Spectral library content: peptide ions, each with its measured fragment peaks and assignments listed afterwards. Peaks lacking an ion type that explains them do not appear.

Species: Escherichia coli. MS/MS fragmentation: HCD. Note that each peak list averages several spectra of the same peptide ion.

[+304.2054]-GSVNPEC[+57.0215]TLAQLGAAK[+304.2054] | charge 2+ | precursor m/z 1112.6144
101.072 29 (Imm-Q) / 200.104 38 (internal-AQ) / 227.104 41 (internal-PE)
305.211 228 (tag ion) / 313.189 34 (internal-LAQ) / 362.233 316 (b1)
387.135 45 (internal-PEC[+57.0215]) / 421.270 125 (a2) / 431.255 150 (b2-H2O)
449.265 440 (b2) / 451.318 556 (y1) / 488.185 32 (internal-PEC[+57.0215]T)
520.341 201 (a3) / 522.356 283 (y2) / 530.328 59 (b3-H2O)
548.336 321 (b3) / 593.390 112 (y3) / 601.262 24 (internal-PEC[+57.0215]TL)
634.383 59 (a4) / 650.415 338 (y4) / 662.379 999 (b4)
759.431 44 (b5) / 763.501 210 (y5) / 874.528 52 (y6-NH3)
888.477 172 (b6) / 891.557 92 (y6) / 962.594 161 (y7)
1020.517 34 (a7) / 1048.505 67 (b7) / 1075.671 46 (y8)
1103.593 65 (prec-H2O++) / 1131.529 64 (b8-H2O) / 1149.552 118 (b8)
1176.718 42 (y9) / 1262.636 147 (b9) / 1333.678 161 (b10)
1336.750 57 (y10) / 1461.728 133 (b11) / 1562.859 206 (y12)
1574.806 95 (b12) / 1631.817 46 (b13) / 1773.905 46 (b15)
Confidence: 0.99

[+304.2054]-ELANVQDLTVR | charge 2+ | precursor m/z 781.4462
101.072 62 (Imm-Q) / 102.055 59 (Imm-E) / 158.093 94 (y1-NH3)
173.129 55 (internal-TV-CO) / 175.119 627 (y1) / 186.088 45 (internal-AN)
201.124 63 (internal-TV) / 215.140 118 (internal-LT) / 244.094 72 (internal-QD)
257.161 103 (y2-NH3) / 274.188 70 (y2) / 305.210 122 (tag ion)
343.162 32 (internal-VQD) / 358.210 46 (y3-NH3) / 375.236 86 (y3)
406.258 115 (a1) / 434.253 999 (b1) / 457.205 29 (internal-NVQD)
470.310 32 (y4-H2O) / 471.297 28 (y4-NH3) / 488.320 740 (y4)
519.343 88 (a2) / 547.338 310 (b2) / 586.322 30 (y5-NH3)
590.383 27 (a3) / 603.347 89 (y5) / 618.376 185 (b3)
731.409 124 (y6) / 732.416 298 (b4) / 772.441 77 (prec-H2O++)
772.937 118 (prec-NH3++) / 803.490 30 (a5) / 830.475 99 (y7)
831.485 161 (b5) / 927.495 45 (y8-NH3) / 944.518 197 (y8)
959.548 47 (b6) / 1015.555 358 (y9) / 1074.575 209 (b7)
1128.641 489 (y10) / 1187.654 36 (b8)
Confidence: 0.99